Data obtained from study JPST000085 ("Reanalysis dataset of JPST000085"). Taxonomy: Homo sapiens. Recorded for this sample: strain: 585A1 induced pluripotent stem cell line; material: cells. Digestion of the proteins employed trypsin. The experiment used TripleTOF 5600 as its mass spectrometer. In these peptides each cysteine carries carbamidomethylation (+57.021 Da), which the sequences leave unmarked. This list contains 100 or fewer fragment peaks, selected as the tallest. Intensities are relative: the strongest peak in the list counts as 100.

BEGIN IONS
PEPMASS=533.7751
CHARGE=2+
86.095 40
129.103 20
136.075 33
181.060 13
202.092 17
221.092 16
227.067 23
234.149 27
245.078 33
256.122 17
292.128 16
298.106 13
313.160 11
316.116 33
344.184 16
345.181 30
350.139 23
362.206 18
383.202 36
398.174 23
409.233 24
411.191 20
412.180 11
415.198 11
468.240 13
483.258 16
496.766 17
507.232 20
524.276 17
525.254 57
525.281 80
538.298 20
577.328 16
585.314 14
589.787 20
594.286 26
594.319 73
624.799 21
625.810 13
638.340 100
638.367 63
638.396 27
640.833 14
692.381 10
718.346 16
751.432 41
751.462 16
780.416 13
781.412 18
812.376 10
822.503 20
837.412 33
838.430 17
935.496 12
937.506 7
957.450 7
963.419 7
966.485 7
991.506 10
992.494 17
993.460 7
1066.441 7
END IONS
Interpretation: EDALLYQSK - 99%
Mods: none; Calculated monoisotopic mass: 1065.5342 Da; Precursor error: +1.3 ppm; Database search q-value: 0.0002; Organism: Homo sapiens; Observed mass: 1065.536 Da
Peak identities: y2 at 234.15, y3 at 362.21, y8 at 937.51, b2 at 245.08, b3 at 316.12, y1-18 at 129.10, y3-17 at 345.18, b2-18 at 227.07, b3-18 at 298.11, b4-18 at 411.19, b5-18 at 524.28, L/I immonium at 86.10, Y immonium at 136.08